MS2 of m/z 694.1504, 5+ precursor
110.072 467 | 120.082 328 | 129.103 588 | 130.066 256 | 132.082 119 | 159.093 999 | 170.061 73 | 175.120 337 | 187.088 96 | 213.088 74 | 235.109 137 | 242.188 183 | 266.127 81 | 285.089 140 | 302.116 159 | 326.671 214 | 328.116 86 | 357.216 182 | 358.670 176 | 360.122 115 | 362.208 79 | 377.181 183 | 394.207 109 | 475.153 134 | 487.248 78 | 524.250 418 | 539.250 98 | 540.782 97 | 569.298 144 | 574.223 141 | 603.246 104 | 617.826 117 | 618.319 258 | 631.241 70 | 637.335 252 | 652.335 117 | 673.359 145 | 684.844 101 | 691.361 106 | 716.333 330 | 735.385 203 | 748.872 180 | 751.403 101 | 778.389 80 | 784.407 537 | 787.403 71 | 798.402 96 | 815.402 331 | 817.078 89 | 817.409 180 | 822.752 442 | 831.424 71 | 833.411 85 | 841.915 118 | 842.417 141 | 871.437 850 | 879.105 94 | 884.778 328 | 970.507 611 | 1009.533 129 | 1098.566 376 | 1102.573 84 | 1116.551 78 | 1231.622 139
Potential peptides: {"LKDPDM[Oxidation]VWDFWSLRPESLHQVSFLFSDR": 0.99}
Theoretical neutral mass: 3465.6816 Da
Precursor error: +9.8 ppm
Matched intensity: 71%
Cleavages seen: 18 of 27
Organism: Homo sapiens
Measured neutral mass: 3465.716 Da
Residues the ladder does not order: L1-K2, P4-D5, D9-F10, S12-R14, P15-L18, S26-D27
Peaks accounted for: 110.072 (immonium H); 120.082 (immonium F); 159.093 (immonium W); 175.120 (y1); 213.088 (internal DP); 235.109 (internal SF); 242.188 (b2); 266.127 (internal HQ); 302.116 (internal WD); 328.116 (internal DPD); 357.216 (b3); 358.670 (b6++); 377.181 (y3); 475.153 (internal DPDM[Oxidation]); 524.250 (y4); 540.782 (y9-H2O++); 569.298 (b5); 618.319 (y10++); 637.335 (y5); 652.335 (b6-CH4SO); 673.359 (y17+++); 716.333 (b6); 735.385 (y18+++); 751.403 (b7-CH4SO); 784.407 (y6); 787.403 (a7); 815.402 (b7); 822.752 (y20+++); 831.424 (y14++); 871.437 (y7); 884.778 (y21+++); 970.507 (y8); 1009.533 (y17++); 1098.566 (y9); 1102.573 (y18++); 1116.551 (b18++)

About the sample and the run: The origin of the sample is Homo sapiens. Fragmentation was done with HCD.